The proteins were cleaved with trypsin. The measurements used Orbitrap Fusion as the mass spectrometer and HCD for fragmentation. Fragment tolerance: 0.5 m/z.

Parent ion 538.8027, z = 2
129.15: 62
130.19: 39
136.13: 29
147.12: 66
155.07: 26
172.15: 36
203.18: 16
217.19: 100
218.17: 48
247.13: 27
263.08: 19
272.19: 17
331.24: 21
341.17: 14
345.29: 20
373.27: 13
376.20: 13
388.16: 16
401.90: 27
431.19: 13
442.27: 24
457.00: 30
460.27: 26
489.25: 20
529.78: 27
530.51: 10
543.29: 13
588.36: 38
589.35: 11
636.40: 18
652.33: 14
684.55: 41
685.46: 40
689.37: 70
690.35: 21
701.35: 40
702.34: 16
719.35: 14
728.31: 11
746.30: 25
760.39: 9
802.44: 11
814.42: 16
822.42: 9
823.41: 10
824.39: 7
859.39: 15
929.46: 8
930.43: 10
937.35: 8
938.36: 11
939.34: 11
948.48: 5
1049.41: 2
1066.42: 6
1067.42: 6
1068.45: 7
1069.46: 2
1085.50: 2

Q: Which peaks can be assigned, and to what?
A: 129.15 y1-H2O+; 136.13 imm Y; 147.12 y1+; 218.17 y2+; 247.13 a2+; 331.24 y3+; 345.29 y6++; 388.16 b3+; 401.90 y7++; 442.27 y4-H2O+; 460.27 y4+; 489.25 b4+; 529.78 prec-H2O++; 588.36 y5+; 589.35 y5+ isotope; 689.37 y6+; 690.35 y6+ isotope; 728.31 b6-H2O+; 746.30 b6+; 802.44 y7+; 859.39 b7+; 930.43 b8+; 948.48 y8-NH3+

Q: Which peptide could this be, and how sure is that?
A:
1) (-17.03)-QYLTKELAK (confident, 99%)